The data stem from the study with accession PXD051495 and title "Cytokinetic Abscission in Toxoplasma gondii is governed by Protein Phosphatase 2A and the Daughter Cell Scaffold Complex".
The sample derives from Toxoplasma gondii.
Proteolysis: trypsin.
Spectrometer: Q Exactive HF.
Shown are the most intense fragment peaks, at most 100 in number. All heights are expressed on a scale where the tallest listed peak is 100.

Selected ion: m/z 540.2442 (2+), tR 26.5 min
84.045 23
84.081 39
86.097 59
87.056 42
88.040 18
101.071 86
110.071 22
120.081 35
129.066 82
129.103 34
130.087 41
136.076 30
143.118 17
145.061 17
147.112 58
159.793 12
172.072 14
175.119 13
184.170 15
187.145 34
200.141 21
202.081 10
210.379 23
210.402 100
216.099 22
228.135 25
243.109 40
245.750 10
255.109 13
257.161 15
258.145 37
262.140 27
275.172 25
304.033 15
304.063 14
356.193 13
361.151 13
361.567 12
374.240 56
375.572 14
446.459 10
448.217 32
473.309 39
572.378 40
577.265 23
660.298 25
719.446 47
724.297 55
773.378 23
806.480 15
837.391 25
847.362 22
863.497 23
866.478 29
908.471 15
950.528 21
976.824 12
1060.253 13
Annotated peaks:
mz,ion
147.112,y1+ +K
262.140,y2+ +D
448.217,y3+ +W
577.265,y4+ +E
724.297,y5+ +M[Oxidation]
837.391,y6+ +L
129.066,b2+ +AG
243.109,b3+ +N
356.193,b4+ +L
129.103,y1-H2O+
130.087,y1-NH3+
660.298,y5-CH4SO+
773.378,y6-CH4SO+
101.071,a2+
84.045,E-H2O immonium
84.081,K-NH3 immonium
86.097,L/I immonium
87.056,N immonium
88.040,D immonium
Potential peptides:
#1 AGNLM[Oxidation]EWDK | 99%
Theoretical neutral mass: 1078.4753 Da; Precursor mass error: -1.4 ppm; Bonds covered: 7 of 8; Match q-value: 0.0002; Protein: glutamate--tRNA ligase (TGME49_263870, S8F214); Measured neutral mass: 1078.474 Da; Order taken from the database: A1-G2
Probably mixed in: GASGSFVVVQK (2+, m/z 539.80): b3+ 216.099, y2+ 275.172, y3+ 374.240, y4+ 473.309, y5+ 572.378, y6+ 719.446, y7+ 806.480, y8+ 863.497, y9+ 950.528